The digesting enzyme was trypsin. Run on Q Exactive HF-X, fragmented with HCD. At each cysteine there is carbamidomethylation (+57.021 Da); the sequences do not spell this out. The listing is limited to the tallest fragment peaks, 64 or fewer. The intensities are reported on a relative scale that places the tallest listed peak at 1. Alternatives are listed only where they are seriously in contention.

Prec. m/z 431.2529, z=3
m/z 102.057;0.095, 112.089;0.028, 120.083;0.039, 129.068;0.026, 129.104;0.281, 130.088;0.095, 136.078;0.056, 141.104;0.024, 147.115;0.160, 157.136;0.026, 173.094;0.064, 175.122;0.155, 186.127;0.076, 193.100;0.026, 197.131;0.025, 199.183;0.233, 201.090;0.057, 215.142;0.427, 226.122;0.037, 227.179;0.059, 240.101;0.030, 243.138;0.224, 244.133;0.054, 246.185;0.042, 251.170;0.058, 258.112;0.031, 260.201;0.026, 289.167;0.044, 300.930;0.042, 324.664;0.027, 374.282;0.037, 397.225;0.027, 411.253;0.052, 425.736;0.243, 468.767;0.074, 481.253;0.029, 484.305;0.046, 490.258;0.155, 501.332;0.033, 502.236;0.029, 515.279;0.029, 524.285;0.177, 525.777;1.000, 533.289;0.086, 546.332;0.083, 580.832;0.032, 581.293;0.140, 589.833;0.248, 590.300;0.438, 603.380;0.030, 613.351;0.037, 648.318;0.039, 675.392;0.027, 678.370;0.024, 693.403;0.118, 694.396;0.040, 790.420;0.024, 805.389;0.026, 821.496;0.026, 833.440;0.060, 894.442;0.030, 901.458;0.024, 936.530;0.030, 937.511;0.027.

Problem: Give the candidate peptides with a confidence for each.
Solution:
- ILEDKFGDKVK, probability 0.99

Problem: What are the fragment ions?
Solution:
* 102.057 = imm(E)
* 120.083 = imm(F)
* 129.104 = y_1-H2O
* 130.088 = y_1-NH3
* 147.115 = y_1
* 199.183 = a_2
* 227.179 = b_2
* 246.185 = y_2
* 374.282 = y_3
* 411.253 = y_7^2+
* 468.767 = y_8^2+
* 515.279 = b_9-NH3^2+
* 524.285 = y_9-H2O^2+
* 533.289 = y_9^2+
* 546.332 = y_5
* 580.832 = y_10-H2O^2+
* 589.833 = y_10^2+
* 675.392 = y_6-H2O
* 693.403 = y_6
* 821.496 = y_7
* 936.530 = y_8